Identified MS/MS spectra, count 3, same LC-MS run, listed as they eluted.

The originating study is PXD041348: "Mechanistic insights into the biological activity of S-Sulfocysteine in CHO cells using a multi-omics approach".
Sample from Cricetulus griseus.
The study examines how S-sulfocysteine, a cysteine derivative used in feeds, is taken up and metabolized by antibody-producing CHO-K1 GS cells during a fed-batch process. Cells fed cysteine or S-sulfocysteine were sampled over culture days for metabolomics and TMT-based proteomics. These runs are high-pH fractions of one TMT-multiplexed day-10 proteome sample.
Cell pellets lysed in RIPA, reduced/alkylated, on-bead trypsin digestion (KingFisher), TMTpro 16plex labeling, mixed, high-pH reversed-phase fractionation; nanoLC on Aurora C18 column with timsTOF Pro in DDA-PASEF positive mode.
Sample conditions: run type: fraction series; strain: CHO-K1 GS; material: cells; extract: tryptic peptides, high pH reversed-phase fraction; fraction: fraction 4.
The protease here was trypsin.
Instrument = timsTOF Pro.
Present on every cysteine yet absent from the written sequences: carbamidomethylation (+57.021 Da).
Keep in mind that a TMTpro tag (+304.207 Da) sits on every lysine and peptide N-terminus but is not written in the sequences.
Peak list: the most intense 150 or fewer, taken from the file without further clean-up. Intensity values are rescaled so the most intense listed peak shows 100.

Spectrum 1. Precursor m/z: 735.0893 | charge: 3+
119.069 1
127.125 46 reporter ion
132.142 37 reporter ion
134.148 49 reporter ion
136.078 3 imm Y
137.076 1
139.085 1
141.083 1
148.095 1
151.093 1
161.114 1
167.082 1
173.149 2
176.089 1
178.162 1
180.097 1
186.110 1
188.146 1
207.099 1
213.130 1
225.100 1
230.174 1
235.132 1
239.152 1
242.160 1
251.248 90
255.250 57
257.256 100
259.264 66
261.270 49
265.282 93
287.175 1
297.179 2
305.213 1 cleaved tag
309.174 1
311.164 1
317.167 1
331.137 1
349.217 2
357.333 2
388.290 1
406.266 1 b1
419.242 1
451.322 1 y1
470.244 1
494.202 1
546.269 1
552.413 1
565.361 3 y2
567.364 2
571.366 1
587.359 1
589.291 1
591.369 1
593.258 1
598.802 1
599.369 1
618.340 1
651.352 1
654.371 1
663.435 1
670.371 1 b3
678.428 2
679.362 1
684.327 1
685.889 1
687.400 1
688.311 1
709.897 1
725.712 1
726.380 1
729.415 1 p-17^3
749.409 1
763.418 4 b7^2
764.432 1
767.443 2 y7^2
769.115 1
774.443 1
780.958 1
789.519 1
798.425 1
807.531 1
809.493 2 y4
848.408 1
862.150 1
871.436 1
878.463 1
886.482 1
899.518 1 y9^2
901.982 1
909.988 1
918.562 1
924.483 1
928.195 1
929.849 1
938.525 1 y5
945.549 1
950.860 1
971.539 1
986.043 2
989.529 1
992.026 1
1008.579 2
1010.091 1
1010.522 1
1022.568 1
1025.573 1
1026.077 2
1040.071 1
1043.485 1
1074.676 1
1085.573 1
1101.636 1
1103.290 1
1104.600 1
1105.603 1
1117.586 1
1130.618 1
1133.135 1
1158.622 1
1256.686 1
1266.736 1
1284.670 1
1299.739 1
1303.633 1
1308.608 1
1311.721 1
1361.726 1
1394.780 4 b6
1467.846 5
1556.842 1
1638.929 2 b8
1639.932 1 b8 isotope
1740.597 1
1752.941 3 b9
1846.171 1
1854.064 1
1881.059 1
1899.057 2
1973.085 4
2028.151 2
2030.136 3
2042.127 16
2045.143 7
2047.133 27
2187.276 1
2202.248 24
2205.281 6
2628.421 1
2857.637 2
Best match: TTYKYEMINK (prob. 90%)
Formula: C82[13C]21H166N16[15N]6O27S
Explained intensity: 20%
Protein: Eukaryotic translation initiation factor 3 subunit L (EIF3L, G3I505)
Species: Cricetulus griseus

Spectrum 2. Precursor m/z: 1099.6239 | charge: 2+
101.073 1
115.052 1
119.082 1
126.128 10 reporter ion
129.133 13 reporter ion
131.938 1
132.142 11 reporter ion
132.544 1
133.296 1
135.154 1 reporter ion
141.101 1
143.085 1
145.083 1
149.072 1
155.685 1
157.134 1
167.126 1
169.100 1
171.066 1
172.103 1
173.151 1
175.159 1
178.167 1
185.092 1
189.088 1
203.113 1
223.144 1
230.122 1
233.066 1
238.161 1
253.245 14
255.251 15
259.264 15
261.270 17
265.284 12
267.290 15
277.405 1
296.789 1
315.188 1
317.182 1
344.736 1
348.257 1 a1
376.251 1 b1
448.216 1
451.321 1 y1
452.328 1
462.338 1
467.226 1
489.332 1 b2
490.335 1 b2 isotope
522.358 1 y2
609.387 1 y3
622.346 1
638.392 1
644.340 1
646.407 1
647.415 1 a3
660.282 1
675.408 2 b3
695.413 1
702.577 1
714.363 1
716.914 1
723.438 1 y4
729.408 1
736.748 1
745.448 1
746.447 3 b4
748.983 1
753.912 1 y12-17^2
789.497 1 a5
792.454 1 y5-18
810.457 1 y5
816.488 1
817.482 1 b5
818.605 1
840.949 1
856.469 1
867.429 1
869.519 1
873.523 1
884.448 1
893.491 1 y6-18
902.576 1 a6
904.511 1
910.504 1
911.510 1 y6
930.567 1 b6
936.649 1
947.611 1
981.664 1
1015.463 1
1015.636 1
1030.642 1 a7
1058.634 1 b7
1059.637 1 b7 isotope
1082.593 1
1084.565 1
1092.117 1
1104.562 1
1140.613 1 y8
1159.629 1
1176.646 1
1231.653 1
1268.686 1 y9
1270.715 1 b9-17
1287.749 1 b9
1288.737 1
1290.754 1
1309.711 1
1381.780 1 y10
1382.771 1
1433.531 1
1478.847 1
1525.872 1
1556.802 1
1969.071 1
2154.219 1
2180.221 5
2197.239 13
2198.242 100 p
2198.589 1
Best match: AIWAALQTQTSNSAK (prob. 90%)
Formula: C85[13C]14H162N22[15N]4O29
Explained intensity: 55%

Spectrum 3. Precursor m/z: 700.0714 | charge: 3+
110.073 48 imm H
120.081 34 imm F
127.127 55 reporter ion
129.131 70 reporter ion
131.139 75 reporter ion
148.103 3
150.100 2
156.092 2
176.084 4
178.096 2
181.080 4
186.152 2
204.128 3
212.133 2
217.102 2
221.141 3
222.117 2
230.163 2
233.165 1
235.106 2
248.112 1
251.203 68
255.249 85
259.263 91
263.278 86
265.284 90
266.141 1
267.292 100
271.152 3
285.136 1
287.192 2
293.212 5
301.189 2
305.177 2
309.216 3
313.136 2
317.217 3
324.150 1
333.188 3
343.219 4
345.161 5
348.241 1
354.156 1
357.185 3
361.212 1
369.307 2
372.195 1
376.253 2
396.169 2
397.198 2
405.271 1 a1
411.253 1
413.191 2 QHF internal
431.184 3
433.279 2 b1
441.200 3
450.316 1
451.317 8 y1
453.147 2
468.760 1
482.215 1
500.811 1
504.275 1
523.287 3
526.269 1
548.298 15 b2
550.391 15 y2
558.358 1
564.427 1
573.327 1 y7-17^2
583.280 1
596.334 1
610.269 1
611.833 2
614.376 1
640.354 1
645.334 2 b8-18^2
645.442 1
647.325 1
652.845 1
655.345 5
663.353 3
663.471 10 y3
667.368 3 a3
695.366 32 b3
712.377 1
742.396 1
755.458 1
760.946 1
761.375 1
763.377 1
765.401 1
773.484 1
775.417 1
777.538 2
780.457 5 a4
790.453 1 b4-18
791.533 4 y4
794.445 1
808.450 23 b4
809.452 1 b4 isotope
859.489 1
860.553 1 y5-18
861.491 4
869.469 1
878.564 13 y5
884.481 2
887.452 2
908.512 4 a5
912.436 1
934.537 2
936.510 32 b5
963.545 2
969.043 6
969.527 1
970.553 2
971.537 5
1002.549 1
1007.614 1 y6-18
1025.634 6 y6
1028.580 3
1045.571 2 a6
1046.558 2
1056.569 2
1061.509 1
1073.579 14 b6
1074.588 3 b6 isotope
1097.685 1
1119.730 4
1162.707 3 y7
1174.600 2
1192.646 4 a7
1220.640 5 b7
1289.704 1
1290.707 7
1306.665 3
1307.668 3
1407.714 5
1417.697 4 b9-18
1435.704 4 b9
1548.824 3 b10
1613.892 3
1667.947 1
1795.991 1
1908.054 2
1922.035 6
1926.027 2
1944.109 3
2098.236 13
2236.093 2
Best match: QDFIQHFSQIVK (prob. 99%)
Formula: C85[13C]14H154N20[15N]4O25
Explained intensity: 40%